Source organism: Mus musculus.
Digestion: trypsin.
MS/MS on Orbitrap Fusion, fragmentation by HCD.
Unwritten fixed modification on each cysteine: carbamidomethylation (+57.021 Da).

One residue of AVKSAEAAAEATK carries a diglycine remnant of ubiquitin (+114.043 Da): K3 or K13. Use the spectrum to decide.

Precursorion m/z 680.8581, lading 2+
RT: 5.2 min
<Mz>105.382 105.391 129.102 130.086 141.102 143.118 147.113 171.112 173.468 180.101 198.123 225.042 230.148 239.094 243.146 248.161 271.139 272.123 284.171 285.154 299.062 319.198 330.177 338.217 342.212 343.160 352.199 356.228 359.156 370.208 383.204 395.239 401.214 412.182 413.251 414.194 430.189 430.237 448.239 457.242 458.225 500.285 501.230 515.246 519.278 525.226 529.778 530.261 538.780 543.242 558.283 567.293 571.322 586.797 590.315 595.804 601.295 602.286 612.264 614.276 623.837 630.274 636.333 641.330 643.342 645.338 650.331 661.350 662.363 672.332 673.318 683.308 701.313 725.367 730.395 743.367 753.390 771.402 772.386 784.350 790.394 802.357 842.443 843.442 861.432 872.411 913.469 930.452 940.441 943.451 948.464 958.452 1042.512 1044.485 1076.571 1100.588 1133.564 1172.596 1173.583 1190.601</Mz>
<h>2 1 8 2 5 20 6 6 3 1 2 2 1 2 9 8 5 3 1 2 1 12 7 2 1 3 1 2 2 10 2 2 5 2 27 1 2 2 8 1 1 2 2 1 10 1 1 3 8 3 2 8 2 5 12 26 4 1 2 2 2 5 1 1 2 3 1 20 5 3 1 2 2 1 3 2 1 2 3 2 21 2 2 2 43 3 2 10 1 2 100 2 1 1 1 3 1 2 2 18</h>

A modification at K3 accounts for b_3 at 413.251, y_9 at 861.432 and y_10 at 948.464, whereas one at K13 does not. AVK(gg)SAEAAAEATK, modified at K3.

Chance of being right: 0.99
Annotation: y_1 (147.113), y_2 (248.161), y_3 (319.198), y_4 (448.239), y_5 (519.278), y_6 (590.315), y_7 (661.350), y_8 (790.394), y_9 (861.432), y_10 (948.464), y_11 (1190.601), y_11²⁺ (595.804), y_12²⁺ (645.338), b_2 (171.112), b_3 (413.251), b_4 (500.285), b_5 (571.322), b_7 (771.402), b_8 (842.443), b_9 (913.469), b_9²⁺ (457.242), b_10 (1042.512), y_1-H2O (129.102), y_1-NH3 (130.086), y_2-H2O (230.148), y_7-H2O (643.342), y_8-H2O (772.386), y_10-H2O (930.452), y_11-H2O (1172.596), y_11-NH3 (1173.583), y_11-H2O²⁺ (586.797), y_12-H2O²⁺ (636.333), b_3-H2O (395.239), b_7-H2O (753.390), a_2 (143.118), internal AEA (272.123), internal K(gg)S (330.177), internal VK(gg) (342.212), internal AEAA (343.160), internal SAEA (359.156), internal K(gg)SA-H2O (383.204), internal K(gg)SA (401.214), internal K(gg)SAE (530.261)